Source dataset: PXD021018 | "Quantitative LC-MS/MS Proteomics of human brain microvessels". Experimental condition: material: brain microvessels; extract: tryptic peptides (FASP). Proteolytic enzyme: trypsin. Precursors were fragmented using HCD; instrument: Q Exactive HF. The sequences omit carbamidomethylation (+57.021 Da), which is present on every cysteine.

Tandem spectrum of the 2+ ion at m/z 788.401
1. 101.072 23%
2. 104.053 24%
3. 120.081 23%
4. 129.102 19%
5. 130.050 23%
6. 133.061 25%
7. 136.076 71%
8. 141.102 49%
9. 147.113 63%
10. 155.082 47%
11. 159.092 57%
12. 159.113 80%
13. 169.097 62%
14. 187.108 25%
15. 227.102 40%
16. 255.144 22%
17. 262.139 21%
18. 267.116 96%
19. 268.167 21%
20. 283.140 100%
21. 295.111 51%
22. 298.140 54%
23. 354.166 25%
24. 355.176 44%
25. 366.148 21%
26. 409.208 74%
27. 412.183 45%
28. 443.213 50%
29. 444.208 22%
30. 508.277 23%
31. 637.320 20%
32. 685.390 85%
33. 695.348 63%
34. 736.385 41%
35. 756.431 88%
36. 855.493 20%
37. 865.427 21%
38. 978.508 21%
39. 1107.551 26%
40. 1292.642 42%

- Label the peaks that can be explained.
  y1 +K = 147.11 | y2 +D = 262.14 | y3 +F = 409.21 | y4 +V = 508.28 | y5 +E = 637.32 | y6 +V = 736.39 | y7 +E = 865.43 | y8 +L = 978.51 | y9 +E = 1107.55 | y11 +GQ = 1292.64 | y12(2+) +P = 695.35 | b2 +SV = 187.11 | y1-18 = 129.10 | b2-18 = 169.10 | a2 = 159.11 | int PGQ = 283.14 | int PGQE = 412.18 | immonium Q = 101.07 | immonium F = 120.08

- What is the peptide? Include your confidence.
  SVPGQELEVEVFDK (0.99)

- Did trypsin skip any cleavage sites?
  No site was missed.

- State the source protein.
  Extended synaptotagmin-1 (ESYT1, Q9BSJ8), residues 710 to 723.

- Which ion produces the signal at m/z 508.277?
  m/z 508.277 is labelled y4, which refers to the last 4 residues (VFDK), charge 1+.

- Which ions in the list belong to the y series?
  y1, y2, y3, y4, y5, y6, y7, y8, y9, y11 and y12.